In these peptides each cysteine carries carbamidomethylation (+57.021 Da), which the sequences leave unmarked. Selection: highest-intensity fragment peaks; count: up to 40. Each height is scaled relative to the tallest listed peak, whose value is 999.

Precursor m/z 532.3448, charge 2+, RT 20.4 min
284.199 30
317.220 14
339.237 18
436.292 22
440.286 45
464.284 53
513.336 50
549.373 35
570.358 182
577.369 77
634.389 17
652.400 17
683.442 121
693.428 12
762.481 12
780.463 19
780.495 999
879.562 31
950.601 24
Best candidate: LAVPLGPVLGK
Certainty: very strong, 99%
Molecular formula: C51H90N12O12 | Monoisotopic mass: 1062.6801 Da | Precursor mass error: -4.8 ppm | Share of listed intensity explained: 91% | Cleavages seen: 7 of 10 | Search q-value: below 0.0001 | Neutral mass: 1062.675 Da
Marked peaks: y8+ = 780.495 | y6+ = 570.358 | y7+ = 683.442 | int PLGPVL = 577.369 | int PLGPV = 464.284 | y5+ = 513.336 | y9++ = 440.286 | y9+ = 879.562 | b3+ = 284.199 | y10+ = 950.601 | y3+ = 317.220

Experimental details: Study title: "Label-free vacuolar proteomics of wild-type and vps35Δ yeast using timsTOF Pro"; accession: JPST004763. The analysed material came from Saccharomyces cerevisiae. Experimental condition: strain: BY4741; material: isolated vacuoles; genotype: vps35 deletion; time: stationary phase. Protease used: trypsin. What were the spectra measured on? timsTOF Pro.